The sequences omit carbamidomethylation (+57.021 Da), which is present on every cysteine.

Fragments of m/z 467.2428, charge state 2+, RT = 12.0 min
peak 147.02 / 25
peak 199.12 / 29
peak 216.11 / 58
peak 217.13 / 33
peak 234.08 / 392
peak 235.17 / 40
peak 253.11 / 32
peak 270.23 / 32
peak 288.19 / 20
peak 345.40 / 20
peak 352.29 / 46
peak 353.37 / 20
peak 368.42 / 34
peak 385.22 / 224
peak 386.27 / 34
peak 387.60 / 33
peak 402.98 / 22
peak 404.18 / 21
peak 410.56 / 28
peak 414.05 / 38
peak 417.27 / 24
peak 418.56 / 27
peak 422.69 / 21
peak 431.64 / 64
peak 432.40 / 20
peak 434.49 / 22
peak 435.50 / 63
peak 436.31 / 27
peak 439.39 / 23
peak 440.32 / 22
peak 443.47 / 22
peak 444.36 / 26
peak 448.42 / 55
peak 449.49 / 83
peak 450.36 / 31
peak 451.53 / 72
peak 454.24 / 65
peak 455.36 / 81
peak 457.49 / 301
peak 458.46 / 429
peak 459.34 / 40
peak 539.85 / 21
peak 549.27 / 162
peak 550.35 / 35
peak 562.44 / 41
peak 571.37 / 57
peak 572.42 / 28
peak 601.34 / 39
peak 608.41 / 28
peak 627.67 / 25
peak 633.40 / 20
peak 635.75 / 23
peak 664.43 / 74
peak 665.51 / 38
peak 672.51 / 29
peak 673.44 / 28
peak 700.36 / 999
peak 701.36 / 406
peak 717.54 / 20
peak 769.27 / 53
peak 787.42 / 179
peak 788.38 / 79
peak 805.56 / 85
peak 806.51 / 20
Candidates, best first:
  IRDWESK | 99%
Modified residues: none | Theoretical neutral mass: 932.4716 Da | Precursor mass error: -0.6 ppm | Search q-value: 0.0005 | Species: Bacillus subtilis | Precursor neutral mass: 932.471 Da | Specificity: one end was not made by the enzyme | Stretches of unproven order: I1-R2
Interpreted peaks:
- 216.11: y2-H2O
- 234.08: y2
- 253.11: b2-NH3
- 270.23: b2
- 385.22: b3
- 386.27: b3 M+1
- 458.46: precursor-H2O^2
- 549.27: y4
- 550.35: y4 M+1
- 571.37: b4
- 572.42: b4 M+1
- 700.36: b5
- 701.36: b5 M+1
- 787.42: b6
- 788.38: b6 M+1

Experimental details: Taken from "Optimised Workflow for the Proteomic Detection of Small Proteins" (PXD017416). The material is from Bacillus subtilis subsp. subtilis str. 168. The sample: strain: 168 trp+; material: cells (intracellular proteins); extract: Lys-C digest; method: LTQ Orbitrap Elite, CID. Fragment ions were generated by CID. Fragments were measured at unit resolution, so match them within 0.5 m/z.